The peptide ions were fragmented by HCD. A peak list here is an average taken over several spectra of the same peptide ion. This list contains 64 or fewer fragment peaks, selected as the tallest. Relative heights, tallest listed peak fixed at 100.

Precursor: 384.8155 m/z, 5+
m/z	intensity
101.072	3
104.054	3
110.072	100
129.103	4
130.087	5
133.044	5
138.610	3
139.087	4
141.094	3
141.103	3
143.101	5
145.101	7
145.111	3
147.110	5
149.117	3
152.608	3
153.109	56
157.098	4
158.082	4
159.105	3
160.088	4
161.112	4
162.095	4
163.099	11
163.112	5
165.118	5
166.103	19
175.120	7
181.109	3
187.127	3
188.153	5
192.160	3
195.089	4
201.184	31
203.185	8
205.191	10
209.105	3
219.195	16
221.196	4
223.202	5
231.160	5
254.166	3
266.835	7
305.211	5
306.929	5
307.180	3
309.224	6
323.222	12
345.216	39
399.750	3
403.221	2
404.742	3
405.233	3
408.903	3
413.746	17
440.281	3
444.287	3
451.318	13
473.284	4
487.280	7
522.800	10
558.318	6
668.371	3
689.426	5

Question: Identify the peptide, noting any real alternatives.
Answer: [+304.2054]-RLDHFAAHGC[+57.0215]K[+304.2054]
Confidence: high, 99%

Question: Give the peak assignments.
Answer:
m/z 110.072: imm. H
m/z 133.044: imm. C(cam)
m/z 231.160: b1 2+
m/z 305.211: intact tag
m/z 345.216: b3 2+
m/z 403.221: y4 2+
m/z 404.742: b4-H2O 2+
m/z 405.233: b4-NH3 2+
m/z 413.746: b4 2+
m/z 451.318: y1
m/z 487.280: b5 2+
m/z 522.800: b6 2+
m/z 558.318: b7 2+
m/z 668.371: y3
m/z 689.426: b3

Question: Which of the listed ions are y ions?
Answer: y1, y3 and y4.

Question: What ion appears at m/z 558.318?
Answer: The signal at m/z 558.318 corresponds to b7 2+, namely the first 7 residues (RLDHFAA), charge 2+.

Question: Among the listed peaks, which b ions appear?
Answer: b1, b3, b4, b5, b6 and b7.